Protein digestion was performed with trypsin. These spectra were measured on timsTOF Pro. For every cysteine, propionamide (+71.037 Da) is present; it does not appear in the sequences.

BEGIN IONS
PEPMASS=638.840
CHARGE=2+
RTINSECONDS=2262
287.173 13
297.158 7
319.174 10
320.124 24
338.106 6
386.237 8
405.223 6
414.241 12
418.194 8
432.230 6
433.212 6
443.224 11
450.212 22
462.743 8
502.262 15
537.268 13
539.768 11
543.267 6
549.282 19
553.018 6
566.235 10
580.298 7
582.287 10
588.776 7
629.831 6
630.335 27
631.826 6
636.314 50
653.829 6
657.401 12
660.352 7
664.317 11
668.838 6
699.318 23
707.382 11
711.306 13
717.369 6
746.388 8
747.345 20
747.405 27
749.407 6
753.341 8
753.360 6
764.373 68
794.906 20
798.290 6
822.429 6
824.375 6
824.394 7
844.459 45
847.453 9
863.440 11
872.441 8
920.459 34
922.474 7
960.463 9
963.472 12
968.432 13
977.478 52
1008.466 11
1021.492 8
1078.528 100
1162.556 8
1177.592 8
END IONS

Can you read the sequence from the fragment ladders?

A neutral mass of 1275.665 Da follows from the precursor at m/z 638.840 with charge 2+.

Take water plus a proton (19.018) as the start and read the y series from the C-terminus:
y? 319.174: +300.156 = an unread stretch
y? 450.212: +131.038 = M
y? 549.282: +99.070 = V
y? 636.314: +87.032 = S
y? 764.373: +128.059 = Q
y? 863.440: +99.067 = V
y? 920.459: +57.019 = G
y? 977.478: +57.019 = G
y? 1078.528: +101.050 = T
y? 1177.592: +99.064 = V
The last y ion falls 99.08 short of MH+, which corresponds to V

The steps fix VVTGGVQSVM[300.156], where a mass stands for residues that they leave open.

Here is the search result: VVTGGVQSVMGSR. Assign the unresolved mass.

- GSR: calculated 300.155, observed 300.156
Whole peptide: calculated 1275.661 Da, measured 1275.665.

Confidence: 99%
Peaks accounted for: 319.174 = y3, 386.237 = a5, 414.241 = b5, 432.230 = y8^2, 450.212 = y4, 539.768 = y11^2, 549.282 = y5, 580.298 = y12-H2O^2, 629.831 = precursor-H2O^2, 636.314 = y6, 747.345 = y7-NH3, 764.373 = y7, 863.440 = y8, 920.459 = y9, 960.463 = y10-NH3, 977.478 = y10, 1078.528 = y11, 1177.592 = y12